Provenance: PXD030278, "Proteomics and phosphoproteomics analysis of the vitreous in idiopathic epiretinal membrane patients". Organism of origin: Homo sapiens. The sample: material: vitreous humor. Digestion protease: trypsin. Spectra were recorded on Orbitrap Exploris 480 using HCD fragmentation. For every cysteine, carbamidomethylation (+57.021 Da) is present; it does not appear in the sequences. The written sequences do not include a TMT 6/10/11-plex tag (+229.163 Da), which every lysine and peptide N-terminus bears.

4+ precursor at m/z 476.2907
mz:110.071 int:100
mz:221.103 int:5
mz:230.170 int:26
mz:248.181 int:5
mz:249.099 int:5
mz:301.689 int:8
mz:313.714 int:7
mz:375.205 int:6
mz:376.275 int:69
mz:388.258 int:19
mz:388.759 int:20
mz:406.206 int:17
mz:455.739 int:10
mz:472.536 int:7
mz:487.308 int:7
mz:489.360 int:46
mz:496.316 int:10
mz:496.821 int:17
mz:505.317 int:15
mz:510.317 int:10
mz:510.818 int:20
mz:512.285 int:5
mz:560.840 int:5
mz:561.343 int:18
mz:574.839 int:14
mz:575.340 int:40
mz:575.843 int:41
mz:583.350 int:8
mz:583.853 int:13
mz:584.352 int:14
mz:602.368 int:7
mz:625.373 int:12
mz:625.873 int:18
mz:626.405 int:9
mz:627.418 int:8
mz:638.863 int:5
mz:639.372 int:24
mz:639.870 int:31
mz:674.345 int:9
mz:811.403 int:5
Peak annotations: y1+ +K 376.275; y2+ +I 489.360; y3++ +H 313.714; b3++ +TKS 388.258; b5++ +PF 510.317; b6++ +E 574.839; b7++ +Q 638.863; H immonium 110.071; intact tag 230.170
Peptide call: TKSPFEQHIK
Probability correct: 0.99
Explained intensity: 41%
Bonds covered: 6 of 9
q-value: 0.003
From protein: Protein FAM3C (FAM3C, Q92520)
Precursor neutral mass: 1901.134 Da